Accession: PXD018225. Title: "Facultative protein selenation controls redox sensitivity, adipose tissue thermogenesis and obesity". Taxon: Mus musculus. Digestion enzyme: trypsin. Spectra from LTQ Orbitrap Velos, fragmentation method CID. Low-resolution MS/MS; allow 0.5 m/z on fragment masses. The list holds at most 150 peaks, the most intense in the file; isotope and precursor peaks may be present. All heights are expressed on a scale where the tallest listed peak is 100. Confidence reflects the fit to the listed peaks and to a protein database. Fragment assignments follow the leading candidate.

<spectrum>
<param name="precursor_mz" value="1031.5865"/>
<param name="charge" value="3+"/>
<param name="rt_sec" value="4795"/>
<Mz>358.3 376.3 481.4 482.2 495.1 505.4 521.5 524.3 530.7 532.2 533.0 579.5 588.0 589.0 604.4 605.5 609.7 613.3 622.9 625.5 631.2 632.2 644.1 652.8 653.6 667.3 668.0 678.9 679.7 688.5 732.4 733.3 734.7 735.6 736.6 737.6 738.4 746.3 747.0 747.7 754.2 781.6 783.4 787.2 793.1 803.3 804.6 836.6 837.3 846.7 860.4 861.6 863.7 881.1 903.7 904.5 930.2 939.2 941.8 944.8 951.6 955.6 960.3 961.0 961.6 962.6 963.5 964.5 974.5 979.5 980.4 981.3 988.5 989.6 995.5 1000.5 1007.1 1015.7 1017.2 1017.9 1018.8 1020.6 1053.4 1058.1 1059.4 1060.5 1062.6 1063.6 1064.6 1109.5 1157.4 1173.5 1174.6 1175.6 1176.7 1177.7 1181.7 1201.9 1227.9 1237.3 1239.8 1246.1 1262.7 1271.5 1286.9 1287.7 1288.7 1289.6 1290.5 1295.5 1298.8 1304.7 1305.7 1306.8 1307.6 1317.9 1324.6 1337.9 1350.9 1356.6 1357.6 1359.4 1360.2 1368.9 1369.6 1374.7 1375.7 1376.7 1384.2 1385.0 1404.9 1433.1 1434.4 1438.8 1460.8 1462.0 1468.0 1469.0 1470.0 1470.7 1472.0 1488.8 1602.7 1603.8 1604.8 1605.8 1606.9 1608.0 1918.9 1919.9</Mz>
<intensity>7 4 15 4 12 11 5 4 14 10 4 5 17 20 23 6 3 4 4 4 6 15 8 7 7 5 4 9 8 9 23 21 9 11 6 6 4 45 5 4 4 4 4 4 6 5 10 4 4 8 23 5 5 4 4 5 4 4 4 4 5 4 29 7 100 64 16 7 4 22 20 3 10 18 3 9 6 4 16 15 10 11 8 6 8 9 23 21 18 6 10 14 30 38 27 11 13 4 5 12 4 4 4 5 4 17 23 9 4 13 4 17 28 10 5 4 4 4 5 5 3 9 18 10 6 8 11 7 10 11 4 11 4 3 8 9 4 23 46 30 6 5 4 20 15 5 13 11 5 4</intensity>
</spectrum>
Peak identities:
376.3  y1
961.6  y4
481.4  y4(2+)
1062.6  y5
1175.6  y6
1304.7  y7
652.8  y7(2+)
746.3  y9(2+)
903.7  y12(2+)
960.3  y13(2+)
1017.9  y14(2+)
1181.7  y17(2+)
604.4  b3
732.4  b4
860.4  b5
988.5  b6
1174.6  b8
1287.7  b9
1374.7  b10
1602.7  b12
678.9  b10-H2O(2+) or y14(3+)
1359.4  b20(2+) or y20-H2O(2+)
605.5  b3 iso1
962.6  y4 iso1
1176.7  y6 iso1
Assignment: [TMT6plex]-QFVQQQADLSIDSVELTPMK[TMT6plex]K[TMT6plex] (confidence 0.99)
Mods: a TMT 6/10/11-plex tag on the N-terminus, a TMT 6/10/11-plex tag on K20 and a TMT 6/10/11-plex tag on K21 | Calculated monoisotopic mass: 3091.7196 Da | Error: +5.8 ppm | Intensity explained: 34% | Cleavages seen: 14 of 20 | Species: Mus musculus | Residues the ladder does not order: Q1-V3, I11-D12, S13-V14, P18-K20